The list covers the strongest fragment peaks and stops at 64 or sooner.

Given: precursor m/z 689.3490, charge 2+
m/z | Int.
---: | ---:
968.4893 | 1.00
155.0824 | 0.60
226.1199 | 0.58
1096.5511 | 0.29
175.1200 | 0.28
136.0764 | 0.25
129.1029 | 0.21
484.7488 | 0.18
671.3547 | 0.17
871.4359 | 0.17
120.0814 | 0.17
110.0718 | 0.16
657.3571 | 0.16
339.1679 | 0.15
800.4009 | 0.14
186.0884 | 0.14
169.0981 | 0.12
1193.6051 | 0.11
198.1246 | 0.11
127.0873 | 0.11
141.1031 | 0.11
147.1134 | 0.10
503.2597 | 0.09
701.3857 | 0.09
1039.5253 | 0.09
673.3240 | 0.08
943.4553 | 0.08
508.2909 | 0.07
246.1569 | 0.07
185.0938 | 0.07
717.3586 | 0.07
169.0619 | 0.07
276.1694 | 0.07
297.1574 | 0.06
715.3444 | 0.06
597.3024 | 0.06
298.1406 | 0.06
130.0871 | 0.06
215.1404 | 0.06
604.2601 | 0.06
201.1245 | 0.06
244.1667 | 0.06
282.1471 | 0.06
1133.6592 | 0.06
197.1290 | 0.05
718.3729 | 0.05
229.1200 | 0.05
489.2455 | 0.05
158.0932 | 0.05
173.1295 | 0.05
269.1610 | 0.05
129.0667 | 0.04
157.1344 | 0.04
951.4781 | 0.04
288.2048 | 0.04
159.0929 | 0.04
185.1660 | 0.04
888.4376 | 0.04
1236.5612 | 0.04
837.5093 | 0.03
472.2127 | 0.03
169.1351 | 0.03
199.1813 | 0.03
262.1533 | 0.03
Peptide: [+42.0106]-AAPGAPAEYGYIR
Match probability: 99%
Chemical formula: C63H92N16O19 | Monoisotopic mass: 1376.6725 Da | Precursor mass error: +8.0 ppm | Matched intensity: 64% | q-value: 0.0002 | Measured neutral mass: 1376.683 Da | Residues whose order the peaks leave open: A1-A2, G10-Y11
Fragment assignments: 127.0873 [int. PG-CO], 129.0667 [int. GA], 136.0764 [Y immonium], 141.1031 [int. AP-CO], 155.0824 [int. PG], 158.0932 [y1-NH3], 169.0981 [int. AP], 175.1200 [y1], 185.0938 [b2], 226.1199 [int. APG], 282.1471 [b3], 288.2048 [y2], 297.1574 [int. APGA], 298.1406 [int. PAE], 339.1679 [b4], 484.7488 [y8(2+)], 489.2455 [b6-H2O], 508.2909 [y4], 597.3024 [y11(2+)], 671.3547 [y5], 800.4009 [y6], 871.4359 [y7], 968.4893 [y8], 1039.5253 [y9], 1096.5511 [y10], 1193.6051 [y11]

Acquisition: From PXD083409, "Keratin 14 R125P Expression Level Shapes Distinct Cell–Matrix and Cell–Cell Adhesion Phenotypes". The sample derives from Homo sapiens. Experimental condition: material: integrin adhesion complexes from keratinocytes; time: 72 h culture; extract: DTBP-crosslinked integrin adhesion complex isolation, in-gel trypsin digestion. Protease for the digest: trypsin. Instrument: Q Exactive HF.